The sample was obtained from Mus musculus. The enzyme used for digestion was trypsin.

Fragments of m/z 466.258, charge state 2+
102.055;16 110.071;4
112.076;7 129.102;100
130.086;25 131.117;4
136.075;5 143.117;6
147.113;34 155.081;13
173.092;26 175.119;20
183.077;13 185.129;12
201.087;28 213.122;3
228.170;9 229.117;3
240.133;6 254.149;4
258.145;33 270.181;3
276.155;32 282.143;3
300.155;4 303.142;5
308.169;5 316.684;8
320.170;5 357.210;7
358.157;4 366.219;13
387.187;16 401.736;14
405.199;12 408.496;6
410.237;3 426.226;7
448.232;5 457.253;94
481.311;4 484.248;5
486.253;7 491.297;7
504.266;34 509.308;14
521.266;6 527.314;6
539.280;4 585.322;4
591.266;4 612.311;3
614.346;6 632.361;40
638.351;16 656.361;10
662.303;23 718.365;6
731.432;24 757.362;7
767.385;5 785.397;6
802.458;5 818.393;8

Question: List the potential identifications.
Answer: EAVKVEEK, 99%

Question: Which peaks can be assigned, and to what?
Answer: 102.06 a1, 129.10 y1-H2O, 130.09 y1-NH3, 147.11 y1, 173.09 a2, 183.08 b2-H2O, 201.09 b2, 228.17 internal VK, 229.12 internal VE, 258.15 y2-H2O, 276.16 y2, 282.14 b3-H2O, 300.16 b3, 308.17 y5-NH3²⁺, 316.68 y5²⁺, 320.17 b6-NH3²⁺, 357.21 y6-H2O²⁺, 366.22 y6²⁺, 387.19 y3-H2O, 401.74 y7²⁺, 405.20 y3, 410.24 b4-H2O, 457.25 precursor-H2O²⁺, 486.25 y4-H2O, 504.27 y4, 509.31 b5-H2O, 527.31 b5, 614.35 y5-H2O, 632.36 y5, 638.35 b6-H2O, 656.36 b6, 731.43 y6, 767.39 b7-H2O, 785.40 b7, 802.46 y7

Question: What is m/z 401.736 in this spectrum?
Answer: Ion y7²⁺ is the peak at m/z 401.736: the last 7 residues (AVKVEEK), charge 2+.

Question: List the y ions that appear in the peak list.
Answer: y1, y2, y3, y4, y5, y6 and y7.

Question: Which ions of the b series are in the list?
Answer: b2, b3, b5, b6 and b7.